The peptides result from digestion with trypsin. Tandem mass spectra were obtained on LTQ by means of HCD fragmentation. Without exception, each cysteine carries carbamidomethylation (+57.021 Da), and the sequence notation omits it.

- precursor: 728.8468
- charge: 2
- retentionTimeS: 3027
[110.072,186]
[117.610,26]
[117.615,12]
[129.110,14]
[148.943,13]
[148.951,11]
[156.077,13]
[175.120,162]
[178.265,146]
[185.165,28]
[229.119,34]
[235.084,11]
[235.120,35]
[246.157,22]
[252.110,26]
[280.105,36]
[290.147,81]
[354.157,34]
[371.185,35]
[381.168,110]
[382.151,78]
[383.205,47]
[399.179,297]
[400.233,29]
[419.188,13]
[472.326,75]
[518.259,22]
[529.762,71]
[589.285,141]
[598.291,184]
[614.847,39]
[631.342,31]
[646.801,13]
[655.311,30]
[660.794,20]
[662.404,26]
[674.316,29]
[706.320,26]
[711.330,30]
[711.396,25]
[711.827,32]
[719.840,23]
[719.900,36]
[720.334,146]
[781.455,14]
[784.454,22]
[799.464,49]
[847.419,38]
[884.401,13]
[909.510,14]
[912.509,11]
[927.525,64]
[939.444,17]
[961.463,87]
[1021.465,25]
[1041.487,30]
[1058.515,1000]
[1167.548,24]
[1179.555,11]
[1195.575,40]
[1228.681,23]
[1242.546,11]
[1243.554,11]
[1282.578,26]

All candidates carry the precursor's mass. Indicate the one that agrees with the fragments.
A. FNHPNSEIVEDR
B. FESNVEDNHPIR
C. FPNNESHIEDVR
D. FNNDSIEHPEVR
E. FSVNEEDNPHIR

It's A: FNHPNSEIVEDR.

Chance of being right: 0.99
Explained peaks: 110.072 is imm H, 175.120 is y1, 229.119 is int(VE), 235.120 is int(HP), 252.110 is int(NH), 290.147 is y2, 371.185 is a3, 381.168 is b3-H2O, 382.151 is b3-NH3, 399.179 is b3, 419.188 is y3, 518.259 is y4, 529.762 is y9^2+, 589.285 is y10-H2O^2+, 598.291 is y10^2+, 631.342 is y5, 646.801 is y11-NH3^2+, 655.311 is y11^2+, 719.840 is parent-H2O^2+, 720.334 is parent-NH3^2+, 847.419 is y7, 939.444 is b8, 961.463 is y8, 1041.487 is y9-NH3, 1058.515 is y9, 1167.548 is b10, 1195.575 is y10, 1282.578 is b11